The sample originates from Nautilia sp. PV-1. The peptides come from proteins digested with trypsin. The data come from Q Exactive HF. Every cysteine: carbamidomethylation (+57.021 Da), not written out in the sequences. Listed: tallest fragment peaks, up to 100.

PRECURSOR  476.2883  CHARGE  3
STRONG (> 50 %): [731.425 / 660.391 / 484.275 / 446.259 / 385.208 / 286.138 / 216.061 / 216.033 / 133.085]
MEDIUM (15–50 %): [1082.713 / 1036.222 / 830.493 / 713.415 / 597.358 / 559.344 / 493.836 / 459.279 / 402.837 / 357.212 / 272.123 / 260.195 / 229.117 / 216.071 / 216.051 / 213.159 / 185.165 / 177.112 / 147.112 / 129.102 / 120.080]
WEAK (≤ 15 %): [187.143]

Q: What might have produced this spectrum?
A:
* VGDLVIVATLGEIK: secure, 99%

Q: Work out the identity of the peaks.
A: 385.208 is b4, 731.425 is y7, 446.259 is y4, 286.138 is int GDL, 484.275 is b5, 660.391 is y6, 260.195 is y2, 559.344 is y5, 357.212 is y7-18^2, 830.493 is y8, 129.102 is a2, 213.159 is int LV, 272.123 is b3, 713.415 is y7-18, 147.112 is y1, 185.165 is int LV-28, 229.117 is int DL, 597.358 is b6

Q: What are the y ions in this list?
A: y1, y2, y4, y5, y6, y7 and y8.

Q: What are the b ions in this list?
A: b3, b4, b5 and b6.

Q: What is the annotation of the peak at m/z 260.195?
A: m/z 260.195, ion y2, the last 2 residues (IK), charge 1+.

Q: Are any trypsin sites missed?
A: None were missed.